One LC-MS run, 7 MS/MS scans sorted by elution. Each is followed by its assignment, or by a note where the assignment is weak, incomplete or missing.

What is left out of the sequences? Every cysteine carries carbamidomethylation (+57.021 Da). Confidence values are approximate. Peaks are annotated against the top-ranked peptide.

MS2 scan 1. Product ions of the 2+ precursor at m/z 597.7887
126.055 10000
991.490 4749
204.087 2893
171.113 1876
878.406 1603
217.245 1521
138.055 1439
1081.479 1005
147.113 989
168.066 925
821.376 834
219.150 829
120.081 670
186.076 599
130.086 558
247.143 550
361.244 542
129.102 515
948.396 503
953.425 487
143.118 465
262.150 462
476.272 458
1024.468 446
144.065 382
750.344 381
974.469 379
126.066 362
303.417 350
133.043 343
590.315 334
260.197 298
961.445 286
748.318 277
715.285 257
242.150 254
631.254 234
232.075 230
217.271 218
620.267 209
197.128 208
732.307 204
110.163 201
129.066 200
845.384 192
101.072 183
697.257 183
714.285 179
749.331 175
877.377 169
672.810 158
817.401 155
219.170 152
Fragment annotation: [(171.113, "b2+"), (1081.479, "y8+"), (147.113, "y1+"), (130.086, "y1-NH3+"), (361.244, "y3+"), (129.102, "y1-H2O+"), (953.425, "y6+"), (143.118, "a2+"), (476.272, "y4+"), (1024.468, "y7+"), (133.043, "imm C(cam)"), (260.197, "y2+"), (242.150, "b3+")]
Peptide matches:
#1 LGACN[HexNAc]DTLK | 85%
PTMs: an N-acetylhexosamine on N5
Intensity explained: 20%
Source protein: Antithrombin-III (Serpinc1, P32261)
Species: Mus musculus

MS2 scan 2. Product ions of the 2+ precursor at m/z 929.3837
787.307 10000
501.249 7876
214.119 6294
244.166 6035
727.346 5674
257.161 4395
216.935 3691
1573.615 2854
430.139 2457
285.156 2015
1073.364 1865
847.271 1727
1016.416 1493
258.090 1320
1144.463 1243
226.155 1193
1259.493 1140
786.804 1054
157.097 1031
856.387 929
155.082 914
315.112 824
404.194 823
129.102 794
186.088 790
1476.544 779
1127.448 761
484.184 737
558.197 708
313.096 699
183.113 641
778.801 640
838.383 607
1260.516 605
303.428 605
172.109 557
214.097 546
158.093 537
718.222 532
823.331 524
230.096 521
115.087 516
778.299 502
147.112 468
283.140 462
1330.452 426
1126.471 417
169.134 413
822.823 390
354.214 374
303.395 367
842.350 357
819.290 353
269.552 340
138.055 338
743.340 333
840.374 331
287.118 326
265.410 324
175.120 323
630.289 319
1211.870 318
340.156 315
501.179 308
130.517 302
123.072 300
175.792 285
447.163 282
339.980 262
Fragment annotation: [(787.307, "y13++"), (501.249, "y4+"), (214.119, "b3+"), (244.166, "y2+"), (727.346, "y6+"), (257.161, "a4+"), (1573.615, "y13+"), (430.139, "int PGCD"), (285.156, "b4+"), (1016.416, "y8+"), (258.090, "int PC"), (1144.463, "y9+"), (226.155, "y2-H2O+"), (1259.493, "y10+"), (157.097, "b2+"), (856.387, "y7+"), (155.082, "int PG"), (315.112, "int PGC"), (404.194, "y3+"), (129.102, "a2+"), (186.088, "int GGA"), (1476.544, "y12+"), (1127.448, "y9-NH3+"), (484.184, "int PEPC"), (558.197, "int PGCDQ"), (778.801, "y13-NH3++"), (838.383, "y7-H2O+"), (823.331, "y14++ 13C"), (230.096, "int PC-CO"), (778.299, "y13-H2O++"), (147.112, "y1+"), (283.140, "int GGAP"), (1126.471, "y9-H2O+"), (822.823, "y14++"), (842.350, "b9+"), (630.289, "y5+")]
Peptide matches:
#1 VGGAPGCDQCEPEPCPK | 99%
PTMs: only the fixed ones
Intensity explained: 77%
Source protein: Mucin-2 (Fcgbp, E9Q9C6)
Species: Mus musculus

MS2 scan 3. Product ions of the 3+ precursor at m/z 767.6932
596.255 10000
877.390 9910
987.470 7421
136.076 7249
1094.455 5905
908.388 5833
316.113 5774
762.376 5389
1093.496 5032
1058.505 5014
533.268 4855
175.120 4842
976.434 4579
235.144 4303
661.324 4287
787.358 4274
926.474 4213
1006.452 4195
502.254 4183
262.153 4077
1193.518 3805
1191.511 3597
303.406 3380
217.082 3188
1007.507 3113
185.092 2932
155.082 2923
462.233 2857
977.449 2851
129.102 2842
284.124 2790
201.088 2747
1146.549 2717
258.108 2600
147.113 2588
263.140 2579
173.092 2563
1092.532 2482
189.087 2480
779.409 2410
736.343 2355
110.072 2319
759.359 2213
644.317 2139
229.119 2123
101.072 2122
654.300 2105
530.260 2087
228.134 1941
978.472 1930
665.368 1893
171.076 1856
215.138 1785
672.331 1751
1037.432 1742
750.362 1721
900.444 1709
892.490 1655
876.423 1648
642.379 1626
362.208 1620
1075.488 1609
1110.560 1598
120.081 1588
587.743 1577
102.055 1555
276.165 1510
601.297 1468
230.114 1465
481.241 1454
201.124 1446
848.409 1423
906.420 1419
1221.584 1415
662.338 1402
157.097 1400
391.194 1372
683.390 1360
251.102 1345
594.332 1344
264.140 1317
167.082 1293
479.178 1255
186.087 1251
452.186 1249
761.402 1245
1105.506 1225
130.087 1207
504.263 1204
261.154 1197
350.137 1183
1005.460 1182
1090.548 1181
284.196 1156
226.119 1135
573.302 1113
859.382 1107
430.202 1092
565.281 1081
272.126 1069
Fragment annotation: [(596.255, "y11++"), (136.076, "imm Y"), (1094.455, "y10+"), (908.388, "y8+"), (175.120, "y1+"), (235.144, "a2+"), (926.474, "b8+"), (1191.511, "y11+"), (284.124, "int PGE"), (263.140, "b2+"), (736.343, "y6+"), (110.072, "imm H"), (1037.432, "y9+"), (362.208, "b3+"), (1110.560, "b10+"), (587.743, "y11-NH3++"), (102.055, "imm E"), (276.165, "y2+"), (683.390, "b6+"), (452.186, "int HANE")]
Peptide matches:
#1 VYVLHANEPSPGEGDSNCVTR | 99%
PTMs: only the fixed ones
Intensity explained: 26%
Source protein: Ceruloplasmin (Cp, Q61147)
Species: Mus musculus

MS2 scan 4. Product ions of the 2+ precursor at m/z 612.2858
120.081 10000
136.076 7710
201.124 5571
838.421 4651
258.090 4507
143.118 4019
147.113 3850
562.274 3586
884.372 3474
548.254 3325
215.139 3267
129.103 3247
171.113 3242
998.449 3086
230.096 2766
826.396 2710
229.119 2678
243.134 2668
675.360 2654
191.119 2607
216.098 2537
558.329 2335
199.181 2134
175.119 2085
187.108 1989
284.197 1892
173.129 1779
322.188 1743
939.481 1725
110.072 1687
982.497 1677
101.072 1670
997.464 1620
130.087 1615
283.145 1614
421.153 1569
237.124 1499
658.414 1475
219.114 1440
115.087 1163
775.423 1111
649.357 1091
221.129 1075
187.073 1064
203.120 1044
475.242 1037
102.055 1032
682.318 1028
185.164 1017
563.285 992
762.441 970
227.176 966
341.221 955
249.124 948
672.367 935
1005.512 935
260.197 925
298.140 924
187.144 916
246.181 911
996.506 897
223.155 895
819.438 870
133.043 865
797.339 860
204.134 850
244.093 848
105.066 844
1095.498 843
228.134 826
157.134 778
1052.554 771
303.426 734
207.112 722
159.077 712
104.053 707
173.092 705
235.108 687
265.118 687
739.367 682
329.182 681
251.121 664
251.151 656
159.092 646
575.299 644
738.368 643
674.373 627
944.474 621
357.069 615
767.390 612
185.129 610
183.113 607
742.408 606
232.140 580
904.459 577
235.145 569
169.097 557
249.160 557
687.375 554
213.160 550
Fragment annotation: [(136.076, "imm Y"), (838.421, "y7+"), (562.274, "y5+"), (548.254, "y9++"), (998.449, "y8+"), (675.360, "y6+"), (175.119, "y1+"), (101.072, "a2+"), (421.153, "int PCY"), (475.242, "y4+"), (133.043, "imm C(cam)"), (1095.498, "y9+"), (329.182, "y6-H2O++"), (159.092, "imm W"), (232.140, "y2+")]
Peptide matches:
#1 GAPCYISGWGR | 99%
PTMs: only the fixed ones
Intensity explained: 22%

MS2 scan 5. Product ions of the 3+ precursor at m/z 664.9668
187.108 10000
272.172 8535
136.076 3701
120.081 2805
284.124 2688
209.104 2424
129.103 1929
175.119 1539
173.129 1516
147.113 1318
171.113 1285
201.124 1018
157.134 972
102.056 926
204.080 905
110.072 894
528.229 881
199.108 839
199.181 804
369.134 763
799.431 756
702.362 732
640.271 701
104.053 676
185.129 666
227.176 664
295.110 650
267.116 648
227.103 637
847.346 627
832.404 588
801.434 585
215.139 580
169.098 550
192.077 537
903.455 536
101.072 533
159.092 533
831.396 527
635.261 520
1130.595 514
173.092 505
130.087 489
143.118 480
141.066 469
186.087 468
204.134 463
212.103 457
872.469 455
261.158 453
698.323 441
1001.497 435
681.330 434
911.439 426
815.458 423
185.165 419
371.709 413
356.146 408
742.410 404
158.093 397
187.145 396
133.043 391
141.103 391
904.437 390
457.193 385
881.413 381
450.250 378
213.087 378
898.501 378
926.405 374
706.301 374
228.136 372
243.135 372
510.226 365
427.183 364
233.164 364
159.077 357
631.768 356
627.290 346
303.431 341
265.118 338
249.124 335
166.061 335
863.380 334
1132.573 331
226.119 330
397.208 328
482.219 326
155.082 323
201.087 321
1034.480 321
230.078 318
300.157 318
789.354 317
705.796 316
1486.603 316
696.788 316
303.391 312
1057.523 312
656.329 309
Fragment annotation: [(187.108, "y2+"), (284.124, "int PAD"), (209.104, "b2+"), (102.056, "imm E"), (110.072, "imm H"), (369.134, "b3+"), (640.271, "b11++"), (104.053, "imm M"), (847.346, "b15++"), (169.098, "y2-H2O+"), (133.043, "imm C(cam)"), (926.405, "b8+"), (706.301, "b12++ 13C"), (397.208, "y4-H2O+"), (482.219, "b4+"), (300.157, "int ADL"), (705.796, "b12++"), (696.788, "b12-H2O++")]
Peptide matches:
#1 AHCLSEVEHDTMPADLPA | 90%
PTMs: only the fixed ones
Intensity explained: 28%
Source protein: Albumin (Alb, P07724)
Species: Mus musculus

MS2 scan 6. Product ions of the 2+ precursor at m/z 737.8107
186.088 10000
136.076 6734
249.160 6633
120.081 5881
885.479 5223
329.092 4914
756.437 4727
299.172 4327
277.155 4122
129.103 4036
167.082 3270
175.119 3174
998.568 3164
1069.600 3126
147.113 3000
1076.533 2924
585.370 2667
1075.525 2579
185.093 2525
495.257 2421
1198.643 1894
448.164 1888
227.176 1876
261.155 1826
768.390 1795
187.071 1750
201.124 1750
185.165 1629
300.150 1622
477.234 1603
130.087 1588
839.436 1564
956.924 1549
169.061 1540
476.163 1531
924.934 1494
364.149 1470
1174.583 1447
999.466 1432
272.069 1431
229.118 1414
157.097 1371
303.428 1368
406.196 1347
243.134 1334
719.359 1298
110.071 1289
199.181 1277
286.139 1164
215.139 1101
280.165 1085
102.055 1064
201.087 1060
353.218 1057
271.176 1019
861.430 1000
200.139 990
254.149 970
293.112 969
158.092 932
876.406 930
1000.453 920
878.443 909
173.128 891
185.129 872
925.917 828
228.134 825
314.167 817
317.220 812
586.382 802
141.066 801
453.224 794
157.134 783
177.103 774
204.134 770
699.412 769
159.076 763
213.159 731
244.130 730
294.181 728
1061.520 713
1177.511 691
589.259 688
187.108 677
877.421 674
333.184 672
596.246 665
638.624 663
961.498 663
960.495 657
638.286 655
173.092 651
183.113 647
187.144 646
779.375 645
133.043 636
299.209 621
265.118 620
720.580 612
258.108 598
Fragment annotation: [(120.081, "imm F"), (329.092, "b3+"), (129.103, "y1-H2O+"), (147.113, "y1+"), (495.257, "y4+"), (448.164, "a4+"), (261.155, "y2+"), (768.390, "y7+"), (130.087, "y1-NH3+"), (839.436, "y8+"), (476.163, "b4+"), (999.466, "y9+"), (272.069, "b2+"), (244.130, "y2-NH3+"), (133.043, "a1+")]
Peptide matches:
#1 CQ[Ammonia-loss]GFCASSVSFNK | 75%

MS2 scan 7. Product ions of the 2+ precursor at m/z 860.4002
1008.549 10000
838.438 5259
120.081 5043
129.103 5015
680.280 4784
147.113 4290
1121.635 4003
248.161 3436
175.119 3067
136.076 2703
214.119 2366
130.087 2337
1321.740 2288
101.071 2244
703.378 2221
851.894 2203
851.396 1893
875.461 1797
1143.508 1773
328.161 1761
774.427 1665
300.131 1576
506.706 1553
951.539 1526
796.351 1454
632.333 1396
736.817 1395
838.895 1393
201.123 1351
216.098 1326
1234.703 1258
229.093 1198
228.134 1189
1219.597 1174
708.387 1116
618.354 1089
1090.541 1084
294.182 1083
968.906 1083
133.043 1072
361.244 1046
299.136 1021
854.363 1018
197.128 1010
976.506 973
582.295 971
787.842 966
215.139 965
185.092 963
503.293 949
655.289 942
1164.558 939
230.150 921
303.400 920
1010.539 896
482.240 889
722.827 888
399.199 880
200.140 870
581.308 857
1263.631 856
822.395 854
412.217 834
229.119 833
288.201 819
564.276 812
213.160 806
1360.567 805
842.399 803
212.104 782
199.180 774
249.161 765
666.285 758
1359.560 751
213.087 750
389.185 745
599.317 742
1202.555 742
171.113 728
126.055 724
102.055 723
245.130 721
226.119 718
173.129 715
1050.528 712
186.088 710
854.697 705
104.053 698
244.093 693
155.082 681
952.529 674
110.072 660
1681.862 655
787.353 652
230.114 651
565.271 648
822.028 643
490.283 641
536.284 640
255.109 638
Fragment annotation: [(120.081, "imm F"), (129.103, "y1-H2O+"), (147.113, "y1+"), (248.161, "y2+"), (130.087, "y1-NH3+"), (101.071, "imm Q"), (851.894, "p-NH3++"), (851.396, "p-H2O++"), (1143.508, "y10+"), (201.123, "b2+"), (708.387, "y6+"), (361.244, "y3+"), (230.150, "y2-H2O+"), (412.217, "b4-H2O+"), (1360.567, "b12+ 13C"), (842.399, "b8-NH3+"), (1359.560, "b12+"), (102.055, "imm E"), (173.129, "a2+"), (490.283, "y4+")]
Peptide matches:
#1 LSQTFPNADFAEITK with a calcium ion in place of two protons (+37.947 Da) (unlocalised) | 90%
Source protein: Albumin (Alb, P07724)
Species: Mus musculus

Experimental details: Organisms in this study: Homo sapiens and Mus musculus. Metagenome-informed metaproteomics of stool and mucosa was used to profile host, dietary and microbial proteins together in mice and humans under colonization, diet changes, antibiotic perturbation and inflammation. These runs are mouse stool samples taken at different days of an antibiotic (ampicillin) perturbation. Protease: trypsin. Peptide fragmentation: HCD.